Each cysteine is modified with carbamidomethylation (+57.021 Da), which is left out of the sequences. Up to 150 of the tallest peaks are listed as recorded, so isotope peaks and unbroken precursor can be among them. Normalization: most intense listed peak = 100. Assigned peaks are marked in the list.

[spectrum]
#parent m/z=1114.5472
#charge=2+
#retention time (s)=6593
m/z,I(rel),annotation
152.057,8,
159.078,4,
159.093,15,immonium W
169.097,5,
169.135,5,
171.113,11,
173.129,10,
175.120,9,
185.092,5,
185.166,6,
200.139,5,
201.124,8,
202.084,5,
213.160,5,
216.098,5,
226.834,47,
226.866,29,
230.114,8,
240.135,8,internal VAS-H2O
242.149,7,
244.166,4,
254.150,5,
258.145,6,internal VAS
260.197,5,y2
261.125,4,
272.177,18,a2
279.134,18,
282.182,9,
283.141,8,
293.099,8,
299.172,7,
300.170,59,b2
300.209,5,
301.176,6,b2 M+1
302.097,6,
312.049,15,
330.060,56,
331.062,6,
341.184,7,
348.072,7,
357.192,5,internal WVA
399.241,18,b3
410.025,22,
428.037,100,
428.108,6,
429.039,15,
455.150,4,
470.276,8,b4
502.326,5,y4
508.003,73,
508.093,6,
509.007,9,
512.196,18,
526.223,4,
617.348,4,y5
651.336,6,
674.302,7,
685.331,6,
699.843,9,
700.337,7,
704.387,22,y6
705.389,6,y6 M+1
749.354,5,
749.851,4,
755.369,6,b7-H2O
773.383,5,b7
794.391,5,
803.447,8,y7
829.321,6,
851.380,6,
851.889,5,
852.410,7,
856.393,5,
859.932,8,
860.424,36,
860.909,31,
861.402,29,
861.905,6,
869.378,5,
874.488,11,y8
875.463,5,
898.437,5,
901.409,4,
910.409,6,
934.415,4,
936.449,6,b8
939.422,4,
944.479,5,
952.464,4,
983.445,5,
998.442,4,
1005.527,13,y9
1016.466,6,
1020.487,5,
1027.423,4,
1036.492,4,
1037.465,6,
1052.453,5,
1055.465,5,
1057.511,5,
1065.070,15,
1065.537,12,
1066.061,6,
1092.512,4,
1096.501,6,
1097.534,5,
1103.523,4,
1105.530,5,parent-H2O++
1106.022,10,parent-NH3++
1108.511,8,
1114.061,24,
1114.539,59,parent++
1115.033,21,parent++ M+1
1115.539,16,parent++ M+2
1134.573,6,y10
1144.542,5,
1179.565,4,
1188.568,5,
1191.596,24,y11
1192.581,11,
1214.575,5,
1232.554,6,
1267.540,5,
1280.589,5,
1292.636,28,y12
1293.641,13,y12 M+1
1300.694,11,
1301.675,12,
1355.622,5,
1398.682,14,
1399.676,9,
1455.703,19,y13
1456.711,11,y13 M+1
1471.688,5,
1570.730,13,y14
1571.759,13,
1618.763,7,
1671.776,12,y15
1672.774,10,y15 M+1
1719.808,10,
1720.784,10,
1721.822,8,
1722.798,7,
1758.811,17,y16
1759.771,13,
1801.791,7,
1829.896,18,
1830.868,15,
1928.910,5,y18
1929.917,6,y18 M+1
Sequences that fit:
#1 LWVASTDYTGEMAVSDEILK: 0.99
Theoretical neutral mass: 2227.0719 Da
Matched intensity: 30%
Backbone bonds with an ion: 16 of 19
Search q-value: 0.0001
Protein match: Isoleucine--tRNA ligase (ileS, Q8XA49)
Position in protein: 627-646
Protein's organism: Escherichia coli
Measured neutral mass: 2227.080 Da
Residues whose order the peaks leave open: L1-W2, E17-I18, L19-K20

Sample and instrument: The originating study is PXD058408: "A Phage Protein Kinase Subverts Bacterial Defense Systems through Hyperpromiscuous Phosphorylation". This one is from Escherichia coli. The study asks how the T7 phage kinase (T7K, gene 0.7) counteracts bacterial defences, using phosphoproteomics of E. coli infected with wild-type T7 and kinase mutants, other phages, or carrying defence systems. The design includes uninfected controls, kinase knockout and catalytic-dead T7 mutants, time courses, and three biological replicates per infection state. The sample: material: cells. Digestion was done with trypsin. The fragmentation method was HCD.